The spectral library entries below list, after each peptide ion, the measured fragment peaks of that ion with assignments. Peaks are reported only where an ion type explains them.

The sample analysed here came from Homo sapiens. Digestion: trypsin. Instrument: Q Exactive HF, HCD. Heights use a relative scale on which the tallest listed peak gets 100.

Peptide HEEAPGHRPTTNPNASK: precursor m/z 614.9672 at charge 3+
129.102 39 y1-H2O
130.086 21 y1-NH3
147.113 30 y1
212.103 16 int. NP
216.134 13 y2-H2O
234.145 53 y2
239.114 40 a2
249.098 29 b2-H2O
267.109 100 b2
283.140 11 int. PNA
305.182 20 y3
378.141 27 b3-H2O
396.151 25 b3
449.202 7 b8-NH3(2+)
457.714 15 b8(2+)
467.189 33 b4
516.278 28 y5
598.281 6 b11-H2O(2+)
607.289 5 b11(2+)
608.963 14 precursor-H2O(3+)
609.294 34 precursor-NH3(3+)
655.303 7 b12-H2O(2+)
664.310 80 b12(2+)
688.855 53 y13(2+)
712.836 7 b13(2+)
715.864 7 y14-NH3(2+)
724.373 32 y14(2+)
769.857 33 b14(2+)
779.893 13 y15-H2O(2+)
780.389 14 y15-NH3(2+)
788.894 69 y15(2+)
796.866 7 b15-NH3(2+)
805.377 25 b15(2+)
839.885 7 b16-H2O(2+)
840.386 11 b16-NH3(2+)
844.411 11 y16-H2O(2+)
844.904 18 y16-NH3(2+)
848.892 13 b16(2+)
853.416 67 y16(2+)
929.469 19 y9
Assignment confidence: firm, 99%

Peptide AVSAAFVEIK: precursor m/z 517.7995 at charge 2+
120.081 23 F immonium
129.102 28 y1-H2O
130.086 14 y1-NH3
131.082 10 int. SA-CO
143.118 100 a2
147.113 22 y1
159.076 11 int. SA
171.113 33 b2
201.124 6 int. VE-CO
229.118 6 int. VE
230.113 10 int. SAA
240.134 9 b3-H2O
258.145 7 b3
260.197 16 y2
371.229 10 y3-H2O
376.186 6 int. FVE
377.182 9 int. SAAF
389.240 9 y3
447.223 6 int. AFVE
482.283 34 y9(2+)
488.308 11 y4
635.377 13 y5
706.413 21 y6
777.449 9 y7
864.482 47 y8
Assignment confidence: firm, 99%

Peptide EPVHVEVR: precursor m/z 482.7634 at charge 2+
175.119 87 y1
209.092 29 b2-H2O
274.187 79 y2
320.182 84 y5(2+)
403.230 50 y3
445.219 37 b4-H2O
473.759 100 precursor-H2O(2+)
502.298 73 y4
639.358 64 y5
738.429 25 y6
Assignment confidence: firm, 99%